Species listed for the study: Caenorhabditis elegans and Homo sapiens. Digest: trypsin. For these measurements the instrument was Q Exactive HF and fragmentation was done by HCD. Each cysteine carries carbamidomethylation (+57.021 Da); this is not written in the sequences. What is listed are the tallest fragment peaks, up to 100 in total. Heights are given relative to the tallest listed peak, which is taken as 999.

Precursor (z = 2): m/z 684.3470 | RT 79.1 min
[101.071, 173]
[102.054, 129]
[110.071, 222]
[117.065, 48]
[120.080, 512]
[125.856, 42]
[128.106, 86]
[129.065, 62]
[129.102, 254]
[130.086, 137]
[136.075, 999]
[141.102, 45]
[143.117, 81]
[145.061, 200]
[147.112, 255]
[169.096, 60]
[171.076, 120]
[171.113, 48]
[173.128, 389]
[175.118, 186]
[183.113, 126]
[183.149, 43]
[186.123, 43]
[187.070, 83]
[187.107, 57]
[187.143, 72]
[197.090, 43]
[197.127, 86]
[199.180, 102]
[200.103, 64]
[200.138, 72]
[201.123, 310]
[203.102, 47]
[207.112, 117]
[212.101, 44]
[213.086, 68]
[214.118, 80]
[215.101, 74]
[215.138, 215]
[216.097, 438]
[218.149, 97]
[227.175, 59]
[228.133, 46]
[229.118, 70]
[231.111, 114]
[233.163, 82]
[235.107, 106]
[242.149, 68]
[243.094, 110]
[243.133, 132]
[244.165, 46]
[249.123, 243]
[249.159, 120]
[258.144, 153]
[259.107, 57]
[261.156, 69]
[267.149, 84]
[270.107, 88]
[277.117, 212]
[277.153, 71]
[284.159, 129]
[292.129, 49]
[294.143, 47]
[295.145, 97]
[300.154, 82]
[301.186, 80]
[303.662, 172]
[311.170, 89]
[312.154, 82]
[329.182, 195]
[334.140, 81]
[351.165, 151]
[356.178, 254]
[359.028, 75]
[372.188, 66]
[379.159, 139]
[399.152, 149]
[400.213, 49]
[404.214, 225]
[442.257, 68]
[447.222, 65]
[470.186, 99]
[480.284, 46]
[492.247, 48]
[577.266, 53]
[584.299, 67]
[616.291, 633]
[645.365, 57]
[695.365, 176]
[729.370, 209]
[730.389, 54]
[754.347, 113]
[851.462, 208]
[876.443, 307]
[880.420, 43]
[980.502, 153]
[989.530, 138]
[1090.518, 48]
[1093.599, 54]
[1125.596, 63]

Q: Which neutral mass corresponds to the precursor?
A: 1366.679 Da, i.e. (m/z − 1.00728) × 2.

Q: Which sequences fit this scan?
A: SGAYLFLPDGEAK, 99%

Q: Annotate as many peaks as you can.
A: 147.112 y1 +K; 218.149 y2 +A; 404.214 y4 +GE; 616.291 y6 +PD; 729.370 y7 +L; 876.443 y8 +F; 989.530 y9 +L; 145.061 b2 +SG; 216.097 b3 +A; 379.159 b4 +Y; 492.247 b5 +L; 129.102 y1-H2O; 130.086 y1-NH3; 200.138 y2-H2O; 201.123 y2-NH3; 329.182 y3-H2O; 117.065 a2; 351.165 a4; 270.107 internal PDG; 292.129 internal GAY; 399.152 internal PDGE; 470.186 internal PDGEA; 102.054 Imm-E; 120.080 Imm-F; 136.075 Imm-Y

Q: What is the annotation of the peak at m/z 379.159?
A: The identity of the m/z 379.159 peak is b4: the first 4 residues (SGAY), charge 1+.

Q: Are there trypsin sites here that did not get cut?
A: The peptide contains none.

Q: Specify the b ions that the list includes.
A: b2, b3, b4 and b5.